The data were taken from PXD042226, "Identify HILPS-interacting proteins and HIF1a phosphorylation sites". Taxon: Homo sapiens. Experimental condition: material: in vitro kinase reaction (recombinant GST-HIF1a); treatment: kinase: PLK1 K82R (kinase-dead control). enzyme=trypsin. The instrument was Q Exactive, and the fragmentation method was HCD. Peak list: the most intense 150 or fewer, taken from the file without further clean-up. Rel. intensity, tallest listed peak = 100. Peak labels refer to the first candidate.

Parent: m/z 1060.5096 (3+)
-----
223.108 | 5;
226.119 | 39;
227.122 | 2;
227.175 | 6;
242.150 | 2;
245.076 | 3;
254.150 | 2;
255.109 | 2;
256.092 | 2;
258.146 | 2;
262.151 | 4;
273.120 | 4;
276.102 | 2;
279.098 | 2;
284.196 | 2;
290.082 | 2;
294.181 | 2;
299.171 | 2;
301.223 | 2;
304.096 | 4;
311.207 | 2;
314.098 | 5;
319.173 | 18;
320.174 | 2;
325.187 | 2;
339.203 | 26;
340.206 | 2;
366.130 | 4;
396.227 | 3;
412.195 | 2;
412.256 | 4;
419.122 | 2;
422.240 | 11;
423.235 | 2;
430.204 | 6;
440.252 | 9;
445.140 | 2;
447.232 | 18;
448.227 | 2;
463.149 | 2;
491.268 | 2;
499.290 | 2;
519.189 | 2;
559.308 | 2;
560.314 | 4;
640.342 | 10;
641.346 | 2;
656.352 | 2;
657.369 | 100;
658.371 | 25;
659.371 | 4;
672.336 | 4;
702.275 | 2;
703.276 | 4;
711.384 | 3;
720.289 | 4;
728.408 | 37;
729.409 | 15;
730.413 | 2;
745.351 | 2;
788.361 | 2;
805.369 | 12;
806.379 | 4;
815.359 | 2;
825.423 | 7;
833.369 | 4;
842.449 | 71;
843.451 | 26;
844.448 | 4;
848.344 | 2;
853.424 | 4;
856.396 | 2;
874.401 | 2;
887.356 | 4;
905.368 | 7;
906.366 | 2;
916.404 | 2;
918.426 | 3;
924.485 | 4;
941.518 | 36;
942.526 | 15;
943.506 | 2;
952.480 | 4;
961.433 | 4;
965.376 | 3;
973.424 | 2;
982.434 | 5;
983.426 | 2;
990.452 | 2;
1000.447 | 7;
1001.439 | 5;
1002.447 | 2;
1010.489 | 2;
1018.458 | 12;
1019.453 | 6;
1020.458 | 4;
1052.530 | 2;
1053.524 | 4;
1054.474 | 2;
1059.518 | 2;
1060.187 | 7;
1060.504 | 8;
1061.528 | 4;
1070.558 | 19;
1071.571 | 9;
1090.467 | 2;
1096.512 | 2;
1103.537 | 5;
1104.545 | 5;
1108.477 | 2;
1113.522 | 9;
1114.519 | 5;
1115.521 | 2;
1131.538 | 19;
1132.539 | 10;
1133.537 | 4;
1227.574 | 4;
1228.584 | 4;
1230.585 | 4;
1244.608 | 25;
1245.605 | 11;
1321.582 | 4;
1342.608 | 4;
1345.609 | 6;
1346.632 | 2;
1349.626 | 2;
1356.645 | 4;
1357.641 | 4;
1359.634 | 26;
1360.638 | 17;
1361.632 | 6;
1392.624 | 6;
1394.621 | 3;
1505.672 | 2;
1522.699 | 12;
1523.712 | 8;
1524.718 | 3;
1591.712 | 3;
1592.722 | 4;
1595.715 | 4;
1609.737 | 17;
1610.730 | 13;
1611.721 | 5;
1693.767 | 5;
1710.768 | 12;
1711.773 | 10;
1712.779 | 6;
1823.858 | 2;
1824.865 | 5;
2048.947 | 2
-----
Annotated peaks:
m/z 262.151: y2
m/z 319.173: y3
m/z 447.232: y4
m/z 560.314: y5
m/z 657.369: y6
m/z 728.408: y7
m/z 842.449: y8
m/z 941.518: y9
m/z 1070.558: y10
m/z 1244.608: y11
m/z 1359.634: y12
m/z 1522.699: y13
m/z 1609.737: y14
m/z 805.369: y14++
m/z 1710.768: y15
m/z 1823.858: y16
m/z 2048.947: y18
m/z 227.175: b2
m/z 284.196: b3
m/z 412.256: b4
m/z 499.290: b5
m/z 745.351: b7
m/z 874.401: b8
m/z 961.433: b9
m/z 1018.458: b10
m/z 1131.538: b11
m/z 1356.645: b13
m/z 430.204: y4-NH3
m/z 640.342: y6-NH3
m/z 711.384: y7-NH3
m/z 825.423: y8-NH3
m/z 924.485: y9-NH3
m/z 1053.524: y10-NH3
m/z 1227.574: y11-NH3
m/z 1342.608: y12-NH3
m/z 1505.672: y13-NH3
m/z 1591.712: y14-H2O
m/z 1592.722: y14-NH3
m/z 1693.767: y15-NH3
m/z 856.396: b8-H2O
m/z 1000.447: b10-H2O
m/z 1113.522: b11-H2O
m/z 990.452: a10
m/z 1103.537: a11
m/z 1060.504: parent+++
m/z 226.119: internal PQ
m/z 242.150: internal QL
m/z 245.076: internal DE
m/z 255.109: internal GQS-H2O
m/z 258.146: internal SGL
m/z 273.120: internal GQS
m/z 276.102: internal C[Propionamide]E-CO
m/z 279.098: internal YD
m/z 290.082: internal DC[Propionamide]
m/z 299.171: internal LGQ
m/z 304.096: internal C[Propionamide]E
m/z 339.203: internal LPQ
m/z 366.130: internal SYD
m/z 396.227: internal GLPQ
m/z 419.122: internal DC[Propionamide]E
m/z 440.252: internal PQLT
m/z 463.149: internal SMDE
m/z 227.122: internal PQ isotope
m/z 320.174: y3 isotope
m/z 340.206: internal LPQ isotope
m/z 641.346: y6-NH3 isotope
m/z 658.371: y6 isotope
m/z 659.371: y6 2nd isotope
m/z 729.409: y7 isotope
m/z 730.413: y7 2nd isotope
m/z 843.451: y8 isotope
m/z 844.448: y8 2nd isotope
m/z 942.526: y9 isotope
m/z 1019.453: b10 isotope
m/z 1020.458: b10 2nd isotope
m/z 1071.571: y10 isotope
m/z 1104.545: a11 isotope
m/z 1114.519: b11-H2O isotope
m/z 1115.521: b11-H2O 2nd isotope
m/z 1132.539: b11 isotope
m/z 1133.537: b11 2nd isotope
m/z 1228.584: y11-NH3 isotope
m/z 1245.605: y11 isotope
m/z 1357.641: b13 isotope
m/z 1360.638: y12 isotope
m/z 1361.632: y12 2nd isotope
m/z 1523.712: y13 isotope
m/z 1524.718: y13 2nd isotope
m/z 1610.730: y14 isotope
m/z 1611.721: y14 2nd isotope
m/z 1711.773: y15 isotope
m/z 1712.779: y15 2nd isotope
Rank 1: LLGQSMDESGLPQLTSYDC[Propionamide]EVNAPIQGSR - 0.90
Theoretical neutral mass: 3178.4911 Da; Error: +5.0 ppm; Intensity explained: 83%; Neutral mass: 3178.507 Da